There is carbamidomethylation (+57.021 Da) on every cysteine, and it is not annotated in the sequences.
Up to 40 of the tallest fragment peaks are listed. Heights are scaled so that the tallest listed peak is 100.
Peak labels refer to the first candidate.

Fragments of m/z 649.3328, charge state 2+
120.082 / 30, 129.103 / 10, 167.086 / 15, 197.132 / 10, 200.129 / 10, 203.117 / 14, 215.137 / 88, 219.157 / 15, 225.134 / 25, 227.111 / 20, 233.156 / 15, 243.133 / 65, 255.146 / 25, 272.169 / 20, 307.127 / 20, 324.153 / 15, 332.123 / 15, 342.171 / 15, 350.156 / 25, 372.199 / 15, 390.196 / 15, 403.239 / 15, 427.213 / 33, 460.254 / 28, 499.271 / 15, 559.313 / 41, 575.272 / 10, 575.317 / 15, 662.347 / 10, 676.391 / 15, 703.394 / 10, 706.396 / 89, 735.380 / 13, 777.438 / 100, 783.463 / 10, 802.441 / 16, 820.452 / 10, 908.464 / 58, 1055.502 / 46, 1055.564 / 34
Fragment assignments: 272.169 -> y2 +PR | 460.254 -> y4 +TS | 559.313 -> y5 +V | 706.396 -> y6 +F | 777.438 -> y7 +A | 908.464 -> y8 +M | 243.133 -> b2 +EL | 390.196 -> b3 +F | 255.146 -> y2-NH3 | 342.171 -> y3-NH3 | 372.199 -> b3-H2O | 215.137 -> a2 | 120.082 -> immonium F
Sequence: ELFMAFVTSPR
Certainty: 0.99
Modified residues: none
Molecular formula: C60H92N14O16S
Calculated mass: 1296.6536 Da
Matched intensity: 56%
Cleavages seen: 7 of 10
Protein match: Aldehyde oxidase 1 (AOX1, P80456)
Residues: 609-619
Species: Oryctolagus cuniculus

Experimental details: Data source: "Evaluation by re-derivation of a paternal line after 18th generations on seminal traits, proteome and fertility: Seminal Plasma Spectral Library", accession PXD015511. Sampled organism(s): Oryctolagus cuniculus. Experimental condition: strain: paternal line R; material: seminal plasma; extract: 1D SDS-PAGE gel slices, in-gel trypsin digest. Digested with trypsin. Measurements were performed with TripleTOF 5600 as the instrument.